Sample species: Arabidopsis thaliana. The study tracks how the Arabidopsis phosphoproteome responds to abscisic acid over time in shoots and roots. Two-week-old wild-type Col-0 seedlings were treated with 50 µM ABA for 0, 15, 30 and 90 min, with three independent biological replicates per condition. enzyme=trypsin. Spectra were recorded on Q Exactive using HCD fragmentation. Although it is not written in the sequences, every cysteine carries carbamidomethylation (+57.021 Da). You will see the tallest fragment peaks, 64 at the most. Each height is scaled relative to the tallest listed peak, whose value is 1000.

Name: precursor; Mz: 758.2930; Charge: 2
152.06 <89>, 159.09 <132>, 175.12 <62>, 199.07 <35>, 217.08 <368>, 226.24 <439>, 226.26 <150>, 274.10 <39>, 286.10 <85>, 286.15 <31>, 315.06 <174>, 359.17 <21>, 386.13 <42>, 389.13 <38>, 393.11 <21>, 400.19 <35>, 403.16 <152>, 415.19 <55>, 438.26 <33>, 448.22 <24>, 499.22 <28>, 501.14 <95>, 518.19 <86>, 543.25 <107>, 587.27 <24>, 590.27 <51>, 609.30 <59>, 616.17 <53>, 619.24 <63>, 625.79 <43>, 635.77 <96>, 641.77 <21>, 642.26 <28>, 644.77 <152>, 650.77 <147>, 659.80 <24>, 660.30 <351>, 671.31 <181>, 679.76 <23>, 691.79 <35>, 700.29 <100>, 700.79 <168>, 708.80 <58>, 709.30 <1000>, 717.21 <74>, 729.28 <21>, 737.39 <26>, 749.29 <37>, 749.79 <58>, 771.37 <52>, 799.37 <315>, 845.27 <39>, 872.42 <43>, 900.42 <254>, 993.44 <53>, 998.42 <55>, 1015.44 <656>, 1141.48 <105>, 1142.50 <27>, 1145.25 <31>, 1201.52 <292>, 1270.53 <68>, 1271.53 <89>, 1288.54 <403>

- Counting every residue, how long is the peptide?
  11 residues in total.

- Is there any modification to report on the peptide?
  Yes, as follows: phosphorylation on S10.

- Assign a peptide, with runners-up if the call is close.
    REEQQQTDWS(+79.97)E, 99%

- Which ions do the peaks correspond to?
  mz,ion
315.06,y2
501.14,y3
616.17,y4
717.21,y5
845.27,y6
286.15,b2
415.19,b3
543.25,b4
671.31,b5
799.37,b6
400.19,b6^2
900.42,b7
1015.44,b8
1201.52,b9
217.08,y2-H3PO4
403.16,y3-H3PO4
518.19,y4-H3PO4
619.24,y5-H3PO4
998.42,b8-NH3
499.22,b8-H2O^2
1270.53,b10-H3PO4
635.77,b10-H3PO4^2
771.37,a6
872.42,a7
709.30,parent-H3PO4^2
749.29,parent-H2O^2
159.09,imm. W
749.79,parent-H2O^2 M+1
1271.53,b10-H3PO4 M+1

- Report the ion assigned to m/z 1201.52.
  m/z 1201.52 corresponds to b9, i.e. the first 9 residues (REEQQQTDW), charge 1+.